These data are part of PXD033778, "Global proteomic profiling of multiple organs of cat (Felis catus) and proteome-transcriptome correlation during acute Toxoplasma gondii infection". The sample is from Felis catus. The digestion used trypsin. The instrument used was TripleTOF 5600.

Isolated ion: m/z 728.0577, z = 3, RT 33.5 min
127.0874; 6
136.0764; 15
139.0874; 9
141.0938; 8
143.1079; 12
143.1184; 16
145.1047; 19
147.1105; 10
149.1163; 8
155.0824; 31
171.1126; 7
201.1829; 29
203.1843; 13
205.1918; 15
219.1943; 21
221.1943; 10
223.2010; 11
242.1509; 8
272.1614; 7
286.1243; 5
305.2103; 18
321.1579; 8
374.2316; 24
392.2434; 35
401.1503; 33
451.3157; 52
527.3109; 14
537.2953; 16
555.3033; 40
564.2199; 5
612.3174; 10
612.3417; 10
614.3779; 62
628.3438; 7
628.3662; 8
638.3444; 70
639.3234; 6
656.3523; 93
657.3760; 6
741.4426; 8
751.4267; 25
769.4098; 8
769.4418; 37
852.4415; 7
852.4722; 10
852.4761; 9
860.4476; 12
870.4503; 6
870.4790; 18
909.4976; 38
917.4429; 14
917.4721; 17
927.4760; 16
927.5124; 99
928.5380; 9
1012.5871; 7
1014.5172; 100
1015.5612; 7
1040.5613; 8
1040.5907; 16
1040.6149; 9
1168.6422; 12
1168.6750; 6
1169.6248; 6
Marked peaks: 451.3157: y1, 614.3779: y2, 860.4476: y4, 917.4721: y5, 1014.5172: y6, 628.3438: y8^2, 392.2434: b1, 555.3033: b2, 656.3523: b3, 769.4418: b4, 870.4790: b5, 927.5124: b6, 1040.5907: b7, 1168.6422: b8, 537.2953: b2-H2O, 638.3444: b3-H2O, 751.4267: b4-H2O, 852.4761: b5-H2O, 909.4976: b6-H2O, 527.3109: a2, 628.3662: a3, 741.4426: a4, 1012.5871: a7, 127.0874: int. PG-CO, 143.1184: int. GL-CO, 155.0824: int. PG, 171.1126: int. GL, 242.1509: int. LQ, 272.1614: int. ITG, 401.1503: int. PGMD, 136.0764: imm(Y), 305.2103: cleaved tag
Leading candidate: [iTRAQ8plex]-SYTITGLQPGMDYK[iTRAQ8plex]
Confidence in the match: 0.99
Molecular formula: C84[13C]14H156N22[15N]2O29S | Precursor mass error: -4.0 ppm | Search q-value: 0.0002 | Precursor neutral mass: 2181.151 Da